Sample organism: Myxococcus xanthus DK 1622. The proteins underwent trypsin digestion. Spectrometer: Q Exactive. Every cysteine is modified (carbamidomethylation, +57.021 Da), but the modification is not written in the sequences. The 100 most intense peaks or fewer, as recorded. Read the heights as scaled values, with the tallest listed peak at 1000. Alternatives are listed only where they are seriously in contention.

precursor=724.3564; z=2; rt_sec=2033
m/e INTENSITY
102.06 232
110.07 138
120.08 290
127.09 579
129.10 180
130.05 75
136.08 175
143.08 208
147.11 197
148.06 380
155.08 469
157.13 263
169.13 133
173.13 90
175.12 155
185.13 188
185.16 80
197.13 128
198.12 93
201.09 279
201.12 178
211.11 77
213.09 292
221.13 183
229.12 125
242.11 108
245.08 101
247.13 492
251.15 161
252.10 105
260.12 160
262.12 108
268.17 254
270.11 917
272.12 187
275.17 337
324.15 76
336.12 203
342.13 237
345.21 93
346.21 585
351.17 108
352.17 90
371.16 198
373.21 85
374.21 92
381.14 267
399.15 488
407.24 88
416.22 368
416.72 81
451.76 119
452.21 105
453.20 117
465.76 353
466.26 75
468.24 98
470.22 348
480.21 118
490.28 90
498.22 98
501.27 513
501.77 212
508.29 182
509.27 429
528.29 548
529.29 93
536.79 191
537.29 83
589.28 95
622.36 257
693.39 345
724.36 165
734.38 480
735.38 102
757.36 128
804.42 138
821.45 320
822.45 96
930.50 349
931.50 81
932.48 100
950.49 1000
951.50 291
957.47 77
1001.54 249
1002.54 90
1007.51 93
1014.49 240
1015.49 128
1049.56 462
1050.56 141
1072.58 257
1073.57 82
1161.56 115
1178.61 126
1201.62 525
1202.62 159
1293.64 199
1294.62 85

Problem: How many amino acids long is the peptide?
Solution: 14 residues in total.

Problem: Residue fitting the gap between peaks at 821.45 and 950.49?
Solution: Subtraction gives 129.04, which matches the residue mass of glutamate (E) (129.04).

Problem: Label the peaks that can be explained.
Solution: 102.06 = immonium E; 127.09 = a2; 129.10 = y1-H2O; 136.08 = immonium Y; 147.11 = y1; 155.08 = b2; 201.12 = y2-NH3; 242.11 = a3; 252.10 = b3-H2O; 270.11 = b3; 275.17 = y3; 342.13 = int PDE; 346.21 = y4; 371.16 = a4; 381.14 = b4-H2O; 399.15 = b4; 470.22 = a5; 480.21 = b5-H2O; 498.22 = b5; 509.27 = y5; 622.36 = y6; 693.39 = y7; 804.42 = y8-NH3; 821.45 = y8; 822.45 = y8 iso1; 932.48 = y9-H2O; 950.49 = y9; 951.50 = y9 iso1; 1049.56 = y10; 1050.56 = y10 iso1; 1178.61 = y11; 1293.64 = y12

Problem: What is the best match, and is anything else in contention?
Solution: GPDEVEQALYAGAK
Estimated probability: 99%